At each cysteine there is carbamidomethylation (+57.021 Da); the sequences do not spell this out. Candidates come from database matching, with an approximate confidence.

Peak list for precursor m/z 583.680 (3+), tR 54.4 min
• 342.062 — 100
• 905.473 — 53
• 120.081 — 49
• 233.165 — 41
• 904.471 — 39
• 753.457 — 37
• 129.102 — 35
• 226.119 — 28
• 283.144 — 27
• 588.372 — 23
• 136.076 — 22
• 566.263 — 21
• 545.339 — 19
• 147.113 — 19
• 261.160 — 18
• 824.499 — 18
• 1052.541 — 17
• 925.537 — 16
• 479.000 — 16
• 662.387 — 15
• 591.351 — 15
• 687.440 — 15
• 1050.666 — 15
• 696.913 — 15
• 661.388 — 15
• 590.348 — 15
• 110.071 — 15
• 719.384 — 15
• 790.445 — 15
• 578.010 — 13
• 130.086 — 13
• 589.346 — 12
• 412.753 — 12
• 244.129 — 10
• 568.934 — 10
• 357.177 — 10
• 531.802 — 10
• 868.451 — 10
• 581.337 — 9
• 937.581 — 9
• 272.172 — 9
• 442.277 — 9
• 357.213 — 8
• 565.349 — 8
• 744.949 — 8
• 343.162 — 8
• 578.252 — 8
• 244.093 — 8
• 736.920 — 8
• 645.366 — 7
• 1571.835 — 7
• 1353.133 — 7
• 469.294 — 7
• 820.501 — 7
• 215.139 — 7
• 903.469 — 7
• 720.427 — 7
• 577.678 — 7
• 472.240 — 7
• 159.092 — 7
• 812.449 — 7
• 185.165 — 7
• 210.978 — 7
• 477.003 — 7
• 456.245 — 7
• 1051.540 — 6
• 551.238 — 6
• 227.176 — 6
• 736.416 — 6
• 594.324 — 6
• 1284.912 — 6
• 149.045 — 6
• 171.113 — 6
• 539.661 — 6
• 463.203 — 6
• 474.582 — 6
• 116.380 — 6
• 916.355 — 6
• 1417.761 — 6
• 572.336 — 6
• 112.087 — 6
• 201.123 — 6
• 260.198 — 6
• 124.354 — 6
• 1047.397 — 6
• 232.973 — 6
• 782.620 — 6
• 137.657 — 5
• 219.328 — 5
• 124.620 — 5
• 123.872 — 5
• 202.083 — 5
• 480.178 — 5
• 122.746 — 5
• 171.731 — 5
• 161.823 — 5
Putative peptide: DKLDQVIIHVGALSLK
Probability: 99%
Lower-ranked matches: none
Modified residues: none; Intensity explained: 35%; Bond coverage: 12 of 15; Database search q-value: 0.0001; From protein: N-acetylneuraminate lyase (NPL, Q9BXD5); Location: 76-91; Species: Homo sapiens; Observed mass: 1748.018 Da; Stretches of unproven order: Q5-V6, G11-A12, L13-S14
Ions assigned: immonium H at 110.071; y1-H2O at 129.102; y1-NH3 at 130.086; y1 at 147.113; b2-H2O at 226.119; b2 at 244.129; y2 at 260.198; internal-DQV at 343.162; internal-LDQ at 357.177; b3 at 357.213; y8(2+) at 412.753; internal-LDQV at 456.245; y9(2+) at 469.294; b4 at 472.240; b9(2+) at 531.802; y15(3+) at 545.339; precursor-H2O(3+) at 577.678; precursor-NH3(3+) at 578.010; b10(2+) at 581.337; y6 at 588.372; b12(2+) at 645.366; y7 at 687.440; y13(2+) at 696.913; b14-H2O(2+) at 736.416; b14-H2O(2+)+i at 736.920; y14-NH3(2+) at 744.949; y14(2+) at 753.457; b7 at 812.449; y8 at 824.499; b8 at 925.537; y9 at 937.581; y10 at 1050.666

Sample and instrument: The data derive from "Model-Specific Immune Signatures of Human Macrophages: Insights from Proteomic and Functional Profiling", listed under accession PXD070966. The sample was taken from Homo sapiens. Enzyme used for proteolysis: trypsin. Acquisition details: instrument Orbitrap Exploris 480, fragmentation HCD.